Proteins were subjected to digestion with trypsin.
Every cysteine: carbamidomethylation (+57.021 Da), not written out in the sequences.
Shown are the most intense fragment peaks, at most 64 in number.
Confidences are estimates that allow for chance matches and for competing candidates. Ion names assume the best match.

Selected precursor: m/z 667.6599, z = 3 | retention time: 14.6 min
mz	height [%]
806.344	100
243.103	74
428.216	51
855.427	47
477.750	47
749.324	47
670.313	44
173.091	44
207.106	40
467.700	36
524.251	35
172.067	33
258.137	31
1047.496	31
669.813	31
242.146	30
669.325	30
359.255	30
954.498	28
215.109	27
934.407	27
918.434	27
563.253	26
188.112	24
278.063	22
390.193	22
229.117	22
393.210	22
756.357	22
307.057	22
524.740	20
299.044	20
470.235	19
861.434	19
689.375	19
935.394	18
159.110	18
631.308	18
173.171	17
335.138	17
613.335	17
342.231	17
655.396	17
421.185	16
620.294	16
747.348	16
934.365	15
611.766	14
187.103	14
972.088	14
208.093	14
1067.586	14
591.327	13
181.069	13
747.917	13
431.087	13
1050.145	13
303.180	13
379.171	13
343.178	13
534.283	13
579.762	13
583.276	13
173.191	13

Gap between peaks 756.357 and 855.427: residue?
Taking the difference yields 99.070, in agreement with valine (V), residue mass 99.068.

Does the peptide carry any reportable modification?
Negative.

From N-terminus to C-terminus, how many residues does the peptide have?
Its length is 20 residues.

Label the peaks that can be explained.
y2 at 303.180; y4 at 563.253; y6 at 749.324; y7 at 806.344; y8 at 934.407; y8++ at 467.700; y9 at 1047.496; y9++ at 524.251; b2 at 172.067; b3 at 243.103; b5 at 470.235; b9 at 756.357; b10 at 855.427; b11 at 954.498; b12 at 1067.586; a3 at 215.109

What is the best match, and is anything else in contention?
  NGAVQAGSAVVLQGGEEMQR, probability 0.99

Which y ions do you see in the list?
y2, y4, y6, y7, y8 and y9.

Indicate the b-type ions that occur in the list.
b2, b3, b5, b9, b10, b11 and b12.

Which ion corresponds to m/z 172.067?
m/z 172.067 is labelled b2, which refers to the first 2 residues (NG), charge 1+.

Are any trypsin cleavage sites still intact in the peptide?
No, none.